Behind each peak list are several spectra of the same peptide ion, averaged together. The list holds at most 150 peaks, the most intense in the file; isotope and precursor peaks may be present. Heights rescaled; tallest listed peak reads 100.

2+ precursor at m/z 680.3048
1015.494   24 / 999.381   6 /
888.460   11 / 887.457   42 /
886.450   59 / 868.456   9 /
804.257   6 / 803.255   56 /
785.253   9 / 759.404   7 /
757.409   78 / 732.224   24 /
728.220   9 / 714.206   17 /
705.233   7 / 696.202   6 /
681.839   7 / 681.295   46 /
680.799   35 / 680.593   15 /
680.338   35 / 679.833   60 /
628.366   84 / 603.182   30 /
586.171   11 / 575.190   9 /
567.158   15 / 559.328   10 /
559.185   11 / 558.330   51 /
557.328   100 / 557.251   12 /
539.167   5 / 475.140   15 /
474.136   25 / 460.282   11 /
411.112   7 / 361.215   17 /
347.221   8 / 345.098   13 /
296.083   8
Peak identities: 557.328 y5 | 628.366 y6 | 757.409 y7 | 886.450 y8 | 803.255 b8 | 558.330 y5 isotope | 887.457 y8 isotope | 603.182 b6 | 474.136 b5 | 732.224 b7 | 1015.494 y9 | 714.206 b7-18 | 361.215 y3 | 475.140 b5 isotope | 345.098 b4 | 557.251 y10-17^2+ | 460.282 y4 | 888.460 y8 2nd isotope | 559.328 y5 2nd isotope | 785.253 b8-18 | 575.190 a6 | 868.456 y8-18 | 804.257 b8 isotope | 999.381 b10
Peptide: GGDDEEEAPVSVR - very high
Monoisotopic mass: 1358.5950 Da; Explained intensity: 71%; Order not shown by the fragments: G1-D4, S11-R13

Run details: Source organism: Zea mays. For these spectra the fragmentation method was CID.